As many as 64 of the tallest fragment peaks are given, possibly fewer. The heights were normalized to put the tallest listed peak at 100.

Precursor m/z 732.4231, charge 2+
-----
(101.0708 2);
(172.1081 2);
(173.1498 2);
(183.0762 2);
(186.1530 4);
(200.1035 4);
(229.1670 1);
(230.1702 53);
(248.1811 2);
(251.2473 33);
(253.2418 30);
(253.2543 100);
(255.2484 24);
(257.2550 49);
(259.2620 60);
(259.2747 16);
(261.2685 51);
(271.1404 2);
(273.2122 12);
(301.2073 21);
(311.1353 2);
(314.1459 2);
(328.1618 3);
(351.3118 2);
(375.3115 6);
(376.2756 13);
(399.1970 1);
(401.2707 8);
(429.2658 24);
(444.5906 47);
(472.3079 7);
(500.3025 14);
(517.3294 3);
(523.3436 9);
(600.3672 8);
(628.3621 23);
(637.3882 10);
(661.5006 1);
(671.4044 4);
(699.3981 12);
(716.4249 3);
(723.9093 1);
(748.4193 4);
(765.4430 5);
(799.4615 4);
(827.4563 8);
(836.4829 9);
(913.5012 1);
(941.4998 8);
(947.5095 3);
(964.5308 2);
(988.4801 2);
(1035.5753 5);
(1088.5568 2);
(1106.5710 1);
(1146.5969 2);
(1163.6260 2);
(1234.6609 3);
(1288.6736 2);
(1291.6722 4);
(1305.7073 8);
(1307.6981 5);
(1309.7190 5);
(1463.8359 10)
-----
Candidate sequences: {"[+229.1629]-AQAQAQNFK[+229.1629]": "firm"}
PTMs: a TMT 6/10/11-plex tag on the N-terminus and a TMT 6/10/11-plex tag on K9 | Molecular formula: C59[13C]8H108N16[15N]2O18 | Precursor mass error: +1.3 ppm | Share of listed intensity explained: 38% | Bonds covered: 8 of 8 | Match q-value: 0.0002 | Organism: Mytilus galloprovincialis | Residues the ladder does not order: none
Assignments: 376.2756 = y1 | 523.3436 = y2 | 637.3882 = y3 | 765.4430 = y4 | 836.4829 = y5 | 1035.5753 = y7 | 1163.6260 = y8 | 301.2073 = b1 | 429.2658 = b2 | 500.3025 = b3 | 628.3621 = b4 | 699.3981 = b5 | 827.4563 = b6 | 941.4998 = b7 | 748.4193 = y4-NH3 | 947.5095 = y6-NH3 | 273.2122 = a1 | 401.2707 = a2 | 472.3079 = a3 | 600.3672 = a4 | 671.4044 = a5 | 799.4615 = a6 | 913.5012 = a7 | 723.9093 = precursor-NH3²⁺ | 1463.8359 = precursor | 271.1404 = internal-AQA | 314.1459 = internal-AQN | 328.1618 = internal-QAQ | 399.1970 = internal-QAQA | 101.0708 = immonium Q | 230.1702 = cleaved tag

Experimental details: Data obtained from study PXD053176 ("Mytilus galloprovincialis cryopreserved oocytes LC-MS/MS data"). The sample was prepared from Mytilus galloprovincialis. Protease for the digest: trypsin. The data come from LTQ Orbitrap Elite.